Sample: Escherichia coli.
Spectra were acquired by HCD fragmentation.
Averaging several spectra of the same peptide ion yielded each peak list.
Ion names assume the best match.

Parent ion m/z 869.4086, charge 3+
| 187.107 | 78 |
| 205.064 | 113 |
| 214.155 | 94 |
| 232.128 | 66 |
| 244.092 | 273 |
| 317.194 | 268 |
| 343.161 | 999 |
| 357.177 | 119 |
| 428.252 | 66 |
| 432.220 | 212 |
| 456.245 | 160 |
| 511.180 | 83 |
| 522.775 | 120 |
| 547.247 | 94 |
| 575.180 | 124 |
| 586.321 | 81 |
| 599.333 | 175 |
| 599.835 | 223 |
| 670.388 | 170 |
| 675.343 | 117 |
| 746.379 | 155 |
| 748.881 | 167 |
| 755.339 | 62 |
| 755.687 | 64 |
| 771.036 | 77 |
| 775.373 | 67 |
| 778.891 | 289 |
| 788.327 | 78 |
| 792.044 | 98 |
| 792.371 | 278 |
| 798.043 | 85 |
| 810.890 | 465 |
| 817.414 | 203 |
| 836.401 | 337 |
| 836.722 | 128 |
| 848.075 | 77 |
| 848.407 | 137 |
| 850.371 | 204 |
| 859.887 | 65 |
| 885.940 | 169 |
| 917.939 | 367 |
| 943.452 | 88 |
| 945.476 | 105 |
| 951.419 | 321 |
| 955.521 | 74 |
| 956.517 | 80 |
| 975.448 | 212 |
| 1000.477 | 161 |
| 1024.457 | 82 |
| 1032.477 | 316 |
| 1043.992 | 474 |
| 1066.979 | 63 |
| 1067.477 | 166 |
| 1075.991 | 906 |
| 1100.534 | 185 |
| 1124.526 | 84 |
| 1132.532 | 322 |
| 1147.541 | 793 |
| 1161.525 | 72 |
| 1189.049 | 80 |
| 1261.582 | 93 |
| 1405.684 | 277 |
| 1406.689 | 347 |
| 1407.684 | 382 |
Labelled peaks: 317.194 -> y(3) +AAR | 432.220 -> y(4) +D | 547.247 -> y(5) +D | 675.343 -> y(6) +K | 746.379 -> y(7) +A | 817.414 -> y(8) +A | 945.476 -> y(9) +Q | 522.775 -> y(10)^2+ +V | 775.373 -> y(14)^2+ | 810.890 -> y(15)^2+ +A | 917.939 -> y(17)^2+ +VN(deam) | 975.448 -> y(18)^2+ +D | 1032.477 -> y(19)^2+ +N | 1075.991 -> y(20)^2+ +S | 1132.532 -> y(21)^2+ +L | 798.043 -> y(22)^3+ +Q | 343.161 -> b(3) +VDQ | 456.245 -> b(4) +L | 778.891 -> y(15)-CH4SO^2+ | 859.887 -> y(16)-NH3^2+ | 885.940 -> y(17)-CH4SO^2+ | 943.452 -> y(18)-CH4SO^2+ | 1000.477 -> y(19)-CH4SO^2+ | 1043.992 -> y(20)-CH4SO^2+ | 1066.979 -> y(20)-H2O^2+ | 1067.477 -> y(20)-NH3^2+ | 1100.534 -> y(21)-CH4SO^2+ | 187.107 -> a(2) | 428.252 -> a(4) | 848.075 -> precursor-CH4SO^3+ | 244.092 -> int. DQ | 357.177 -> int. DQL | 848.407 -> precursor-CH4SO^3+ M+1
Rank 1: VDQLSNDVN(deam)AM(ox)RSDVQAAKDDAAR
Certainty: 99%
Next best: n/a
Modifications: deamidation on N9 and oxidation on M11
Monoisotopic mass: 2605.2038 Da
Explained intensity: 59%
Bond coverage: 16 of 23
Protein's organism: Escherichia coli